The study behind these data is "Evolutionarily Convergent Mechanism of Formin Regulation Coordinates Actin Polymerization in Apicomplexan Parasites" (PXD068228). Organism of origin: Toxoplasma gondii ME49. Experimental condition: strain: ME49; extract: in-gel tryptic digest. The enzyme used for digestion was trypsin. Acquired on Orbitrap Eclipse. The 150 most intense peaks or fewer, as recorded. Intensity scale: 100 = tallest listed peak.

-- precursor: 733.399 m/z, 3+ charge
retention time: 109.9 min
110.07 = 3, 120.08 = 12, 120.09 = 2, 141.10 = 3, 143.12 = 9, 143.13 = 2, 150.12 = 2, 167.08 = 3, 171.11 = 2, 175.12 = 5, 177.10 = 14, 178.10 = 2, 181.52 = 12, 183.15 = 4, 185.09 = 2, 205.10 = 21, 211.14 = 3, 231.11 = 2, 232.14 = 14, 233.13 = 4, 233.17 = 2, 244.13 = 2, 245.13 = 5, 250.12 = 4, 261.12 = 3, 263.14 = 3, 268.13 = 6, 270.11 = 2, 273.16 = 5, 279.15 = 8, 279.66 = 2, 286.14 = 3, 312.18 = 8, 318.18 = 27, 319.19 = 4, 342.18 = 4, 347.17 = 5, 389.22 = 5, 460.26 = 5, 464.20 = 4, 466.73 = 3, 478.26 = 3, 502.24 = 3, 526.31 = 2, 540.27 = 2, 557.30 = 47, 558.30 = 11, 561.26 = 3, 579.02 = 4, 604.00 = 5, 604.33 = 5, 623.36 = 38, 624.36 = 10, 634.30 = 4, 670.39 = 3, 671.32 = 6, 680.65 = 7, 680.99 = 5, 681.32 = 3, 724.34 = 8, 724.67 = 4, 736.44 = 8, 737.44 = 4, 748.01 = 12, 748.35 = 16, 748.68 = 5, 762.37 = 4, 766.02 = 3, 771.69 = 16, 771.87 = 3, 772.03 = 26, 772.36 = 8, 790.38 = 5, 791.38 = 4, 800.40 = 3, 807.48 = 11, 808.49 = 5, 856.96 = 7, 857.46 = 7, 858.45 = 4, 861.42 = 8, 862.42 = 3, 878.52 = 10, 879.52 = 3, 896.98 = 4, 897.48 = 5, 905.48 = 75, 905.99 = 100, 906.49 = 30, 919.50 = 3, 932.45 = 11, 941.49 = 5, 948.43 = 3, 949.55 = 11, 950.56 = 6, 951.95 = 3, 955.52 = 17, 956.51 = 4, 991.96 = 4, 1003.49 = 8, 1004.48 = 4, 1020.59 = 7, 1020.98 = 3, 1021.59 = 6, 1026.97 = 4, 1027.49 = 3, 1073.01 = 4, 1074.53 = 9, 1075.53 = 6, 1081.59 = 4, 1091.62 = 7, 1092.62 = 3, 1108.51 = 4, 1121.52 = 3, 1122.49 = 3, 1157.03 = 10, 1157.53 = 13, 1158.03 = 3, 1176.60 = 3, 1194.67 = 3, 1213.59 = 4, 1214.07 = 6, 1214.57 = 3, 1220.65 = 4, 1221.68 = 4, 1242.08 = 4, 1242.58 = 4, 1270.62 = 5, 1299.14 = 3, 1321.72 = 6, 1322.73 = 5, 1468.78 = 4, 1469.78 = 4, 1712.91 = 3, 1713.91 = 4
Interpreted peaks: y1 +R (175.12), y4 +THL (526.31), y5 +P (623.36), y5++ (312.18), y6 +L (736.44), y7 +A (807.48), y8 +A (878.52), y9 +A (949.55), y10 +A (1020.59), y11 +A (1091.62), y13 +TE (1321.72), y14 +F (1468.78), y16 +PF (1712.91), y16++ (856.96), y17++ +P (905.48), b2 +GF (205.10), b3 +L (318.18), b4 +A (389.22), y17-NH3++ (896.98), a2 (177.10), PPF internal (342.18), imm. H (110.07), imm. F (120.08), a2 13C (178.10), y5 13C (624.36), y6 13C (737.44), y7 13C (808.49), y16++ 13C (857.46), y8 13C (879.52), y17-NH3++ 13C (897.48), y17++ 13C (905.99), y17++ 13C2 (906.49), y9 13C (950.56), y10 13C (1021.59), y11 13C (1092.62), y13 13C (1322.73), y14 13C (1469.78), y16 13C (1713.91)
Proposed peptide: GFLAPPFFTEAAAAALPTHLR (99%)
Modified residues: none
Explained intensity: 47%
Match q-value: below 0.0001
Organism: Toxoplasma gondii
Measured neutral mass: 2197.175 Da
Order taken from the database: G1-F2, P6-F7, T9-E10, T18-L20